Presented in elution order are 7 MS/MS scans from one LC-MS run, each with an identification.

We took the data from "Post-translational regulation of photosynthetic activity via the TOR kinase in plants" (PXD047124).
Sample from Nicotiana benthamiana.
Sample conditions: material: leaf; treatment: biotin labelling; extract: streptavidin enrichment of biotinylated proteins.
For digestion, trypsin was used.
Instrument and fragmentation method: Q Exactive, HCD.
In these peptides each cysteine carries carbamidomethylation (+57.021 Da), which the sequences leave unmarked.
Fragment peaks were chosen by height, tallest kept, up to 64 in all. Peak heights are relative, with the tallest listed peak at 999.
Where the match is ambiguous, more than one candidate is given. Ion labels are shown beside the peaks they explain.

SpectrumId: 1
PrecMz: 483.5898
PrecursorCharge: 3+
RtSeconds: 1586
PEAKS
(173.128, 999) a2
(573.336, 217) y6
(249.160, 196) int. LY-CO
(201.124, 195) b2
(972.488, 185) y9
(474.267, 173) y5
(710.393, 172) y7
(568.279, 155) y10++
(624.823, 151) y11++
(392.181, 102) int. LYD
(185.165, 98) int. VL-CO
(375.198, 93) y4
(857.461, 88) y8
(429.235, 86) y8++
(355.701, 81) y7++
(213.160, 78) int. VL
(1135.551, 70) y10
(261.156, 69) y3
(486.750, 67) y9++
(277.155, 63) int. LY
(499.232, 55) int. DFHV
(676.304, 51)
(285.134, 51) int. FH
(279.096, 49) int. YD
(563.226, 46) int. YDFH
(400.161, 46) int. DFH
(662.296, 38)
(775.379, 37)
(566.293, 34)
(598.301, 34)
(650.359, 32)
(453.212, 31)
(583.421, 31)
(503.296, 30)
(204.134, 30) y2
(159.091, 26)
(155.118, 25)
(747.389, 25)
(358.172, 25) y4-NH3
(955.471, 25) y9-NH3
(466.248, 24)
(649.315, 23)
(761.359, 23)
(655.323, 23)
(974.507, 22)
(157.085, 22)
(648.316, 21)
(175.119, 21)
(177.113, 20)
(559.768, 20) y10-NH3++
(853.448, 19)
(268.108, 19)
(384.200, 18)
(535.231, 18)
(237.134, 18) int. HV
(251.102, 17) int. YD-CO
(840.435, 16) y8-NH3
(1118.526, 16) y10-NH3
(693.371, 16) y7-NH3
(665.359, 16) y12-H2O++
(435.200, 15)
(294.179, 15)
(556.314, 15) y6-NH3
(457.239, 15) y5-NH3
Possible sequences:
- TVLYDFHVVNGGK (0.99)
Modifications: none

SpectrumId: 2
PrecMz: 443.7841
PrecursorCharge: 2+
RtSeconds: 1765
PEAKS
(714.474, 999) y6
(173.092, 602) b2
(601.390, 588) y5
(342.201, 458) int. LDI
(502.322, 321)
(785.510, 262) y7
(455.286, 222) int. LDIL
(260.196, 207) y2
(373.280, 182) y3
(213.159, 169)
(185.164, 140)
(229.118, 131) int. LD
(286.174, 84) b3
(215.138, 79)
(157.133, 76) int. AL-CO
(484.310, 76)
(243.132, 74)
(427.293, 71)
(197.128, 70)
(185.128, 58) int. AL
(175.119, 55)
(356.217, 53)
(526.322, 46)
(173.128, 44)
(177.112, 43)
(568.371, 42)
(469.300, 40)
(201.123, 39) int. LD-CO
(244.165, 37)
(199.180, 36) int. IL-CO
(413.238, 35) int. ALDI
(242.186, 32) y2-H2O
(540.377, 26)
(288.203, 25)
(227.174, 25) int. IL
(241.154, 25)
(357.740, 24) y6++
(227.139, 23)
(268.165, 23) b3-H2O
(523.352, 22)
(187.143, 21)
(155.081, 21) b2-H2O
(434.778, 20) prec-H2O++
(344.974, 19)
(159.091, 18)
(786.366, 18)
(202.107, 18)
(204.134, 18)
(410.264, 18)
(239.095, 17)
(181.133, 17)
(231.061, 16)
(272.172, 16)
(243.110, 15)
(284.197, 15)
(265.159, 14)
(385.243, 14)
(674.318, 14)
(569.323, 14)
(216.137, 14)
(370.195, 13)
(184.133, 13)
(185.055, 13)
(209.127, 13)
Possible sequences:
- TALDILLK (0.99)
Modifications: none

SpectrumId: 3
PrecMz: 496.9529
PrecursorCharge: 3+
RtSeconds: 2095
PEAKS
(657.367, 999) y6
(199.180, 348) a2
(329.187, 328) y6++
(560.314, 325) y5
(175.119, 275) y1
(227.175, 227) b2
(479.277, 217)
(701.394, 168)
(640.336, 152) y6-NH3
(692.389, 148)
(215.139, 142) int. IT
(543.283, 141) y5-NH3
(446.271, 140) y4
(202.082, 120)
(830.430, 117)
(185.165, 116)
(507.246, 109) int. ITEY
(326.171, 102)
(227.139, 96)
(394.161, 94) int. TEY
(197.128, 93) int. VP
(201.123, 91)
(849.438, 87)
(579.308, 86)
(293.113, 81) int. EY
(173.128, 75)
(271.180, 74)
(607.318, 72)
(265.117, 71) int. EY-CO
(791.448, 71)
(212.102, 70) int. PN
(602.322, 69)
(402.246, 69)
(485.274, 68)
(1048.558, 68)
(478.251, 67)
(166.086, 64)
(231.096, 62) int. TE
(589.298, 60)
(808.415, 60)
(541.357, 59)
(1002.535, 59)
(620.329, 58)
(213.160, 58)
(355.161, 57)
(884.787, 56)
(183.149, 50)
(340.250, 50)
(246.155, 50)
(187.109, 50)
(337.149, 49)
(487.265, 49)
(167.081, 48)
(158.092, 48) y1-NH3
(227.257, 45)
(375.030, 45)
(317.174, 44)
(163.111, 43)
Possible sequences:
- LIITEYVPNGTLR (0.99)
Modifications: none

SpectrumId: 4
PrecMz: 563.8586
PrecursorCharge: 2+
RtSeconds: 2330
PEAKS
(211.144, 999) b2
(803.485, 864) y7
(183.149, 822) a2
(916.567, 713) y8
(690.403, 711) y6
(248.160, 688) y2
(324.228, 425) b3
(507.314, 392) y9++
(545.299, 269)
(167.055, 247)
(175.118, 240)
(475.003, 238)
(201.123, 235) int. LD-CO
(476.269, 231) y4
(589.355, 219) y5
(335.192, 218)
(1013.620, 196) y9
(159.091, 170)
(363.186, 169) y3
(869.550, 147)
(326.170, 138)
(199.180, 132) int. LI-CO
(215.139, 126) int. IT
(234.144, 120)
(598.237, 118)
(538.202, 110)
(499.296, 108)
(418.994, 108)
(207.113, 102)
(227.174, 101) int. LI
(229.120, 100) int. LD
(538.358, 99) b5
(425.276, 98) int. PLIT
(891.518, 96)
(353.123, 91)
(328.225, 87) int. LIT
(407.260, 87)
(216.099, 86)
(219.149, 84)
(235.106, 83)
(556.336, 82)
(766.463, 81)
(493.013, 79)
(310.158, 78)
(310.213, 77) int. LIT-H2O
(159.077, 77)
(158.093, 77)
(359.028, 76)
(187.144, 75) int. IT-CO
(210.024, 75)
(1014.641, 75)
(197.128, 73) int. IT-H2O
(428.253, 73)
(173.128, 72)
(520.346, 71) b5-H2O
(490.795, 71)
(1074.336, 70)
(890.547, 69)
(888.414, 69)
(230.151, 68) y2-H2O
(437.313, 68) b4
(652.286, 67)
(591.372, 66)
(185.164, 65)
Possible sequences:
- LPLITILDTK (0.99)
Modifications: none

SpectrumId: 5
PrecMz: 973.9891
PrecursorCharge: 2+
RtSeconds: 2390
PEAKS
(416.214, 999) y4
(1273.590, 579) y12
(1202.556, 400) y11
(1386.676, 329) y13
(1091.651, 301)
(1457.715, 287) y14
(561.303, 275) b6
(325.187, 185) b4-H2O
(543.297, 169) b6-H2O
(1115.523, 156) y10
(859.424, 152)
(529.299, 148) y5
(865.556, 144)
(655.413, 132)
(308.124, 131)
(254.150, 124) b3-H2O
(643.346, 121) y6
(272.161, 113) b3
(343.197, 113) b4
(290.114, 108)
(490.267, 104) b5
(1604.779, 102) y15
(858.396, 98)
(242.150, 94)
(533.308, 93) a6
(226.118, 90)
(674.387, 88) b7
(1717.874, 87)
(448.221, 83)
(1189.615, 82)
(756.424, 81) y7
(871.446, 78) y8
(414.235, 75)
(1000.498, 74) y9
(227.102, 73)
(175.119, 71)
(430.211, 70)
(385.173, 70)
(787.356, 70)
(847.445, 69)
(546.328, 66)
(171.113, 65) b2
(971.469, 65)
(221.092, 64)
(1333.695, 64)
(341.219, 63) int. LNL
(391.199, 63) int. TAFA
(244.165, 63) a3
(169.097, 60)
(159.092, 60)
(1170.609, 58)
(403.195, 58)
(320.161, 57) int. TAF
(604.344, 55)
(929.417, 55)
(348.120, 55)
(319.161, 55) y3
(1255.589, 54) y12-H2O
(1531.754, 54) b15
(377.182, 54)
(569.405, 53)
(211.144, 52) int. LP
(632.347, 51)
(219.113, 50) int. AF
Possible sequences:
- GITAFAIASDEDLNLPGDK (0.99)
Modifications: none

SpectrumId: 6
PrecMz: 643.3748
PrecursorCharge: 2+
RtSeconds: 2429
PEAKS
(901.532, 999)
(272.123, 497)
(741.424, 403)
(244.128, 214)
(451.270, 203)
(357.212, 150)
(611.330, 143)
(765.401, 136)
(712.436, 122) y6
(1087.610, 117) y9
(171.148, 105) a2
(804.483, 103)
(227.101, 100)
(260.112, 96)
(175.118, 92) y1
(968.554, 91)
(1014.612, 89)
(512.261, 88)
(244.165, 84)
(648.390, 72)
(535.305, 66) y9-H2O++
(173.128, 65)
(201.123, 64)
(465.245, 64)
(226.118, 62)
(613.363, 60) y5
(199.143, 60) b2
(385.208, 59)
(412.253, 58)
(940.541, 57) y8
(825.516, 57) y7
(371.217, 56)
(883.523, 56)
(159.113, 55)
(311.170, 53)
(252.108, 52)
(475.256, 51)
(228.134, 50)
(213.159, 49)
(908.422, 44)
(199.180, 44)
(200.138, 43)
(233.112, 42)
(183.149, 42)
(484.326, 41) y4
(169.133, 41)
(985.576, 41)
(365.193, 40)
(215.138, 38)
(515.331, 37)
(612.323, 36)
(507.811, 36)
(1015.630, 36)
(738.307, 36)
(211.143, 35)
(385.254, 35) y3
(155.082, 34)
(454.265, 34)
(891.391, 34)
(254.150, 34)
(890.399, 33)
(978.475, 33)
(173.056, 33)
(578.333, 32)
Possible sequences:
- VVFDIVEVPLR (0.90)
Modifications: none
Probable co-eluting peptide: NHLFVPGPVNIPEQVLR [z=3] - b2 252.108, b3 365.193, b4 512.261, y4 515.331, b5 611.330, y6 741.424, b7 765.401, y8 968.554

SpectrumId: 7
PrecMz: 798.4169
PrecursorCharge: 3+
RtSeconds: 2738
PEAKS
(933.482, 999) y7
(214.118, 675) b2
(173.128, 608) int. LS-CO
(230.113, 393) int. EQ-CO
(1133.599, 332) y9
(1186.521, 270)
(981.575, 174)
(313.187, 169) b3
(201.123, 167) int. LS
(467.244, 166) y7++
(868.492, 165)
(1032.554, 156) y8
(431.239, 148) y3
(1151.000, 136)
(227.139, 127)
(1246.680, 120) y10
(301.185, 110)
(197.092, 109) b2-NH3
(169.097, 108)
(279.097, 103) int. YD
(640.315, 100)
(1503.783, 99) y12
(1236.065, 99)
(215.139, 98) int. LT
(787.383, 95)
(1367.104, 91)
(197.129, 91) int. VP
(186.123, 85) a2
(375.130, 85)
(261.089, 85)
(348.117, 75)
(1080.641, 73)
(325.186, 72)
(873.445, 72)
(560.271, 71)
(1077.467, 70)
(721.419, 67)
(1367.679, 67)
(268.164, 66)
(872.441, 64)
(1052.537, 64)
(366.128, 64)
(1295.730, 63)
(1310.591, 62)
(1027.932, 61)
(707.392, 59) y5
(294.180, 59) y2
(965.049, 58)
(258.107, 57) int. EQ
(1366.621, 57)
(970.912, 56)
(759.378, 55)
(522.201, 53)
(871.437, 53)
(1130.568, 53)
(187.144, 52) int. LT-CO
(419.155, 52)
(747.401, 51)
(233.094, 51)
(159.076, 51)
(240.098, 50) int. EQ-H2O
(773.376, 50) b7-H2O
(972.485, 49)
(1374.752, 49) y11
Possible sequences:
- VNVYDLSVEQLTVPEYLHFK (0.99)
Modifications: none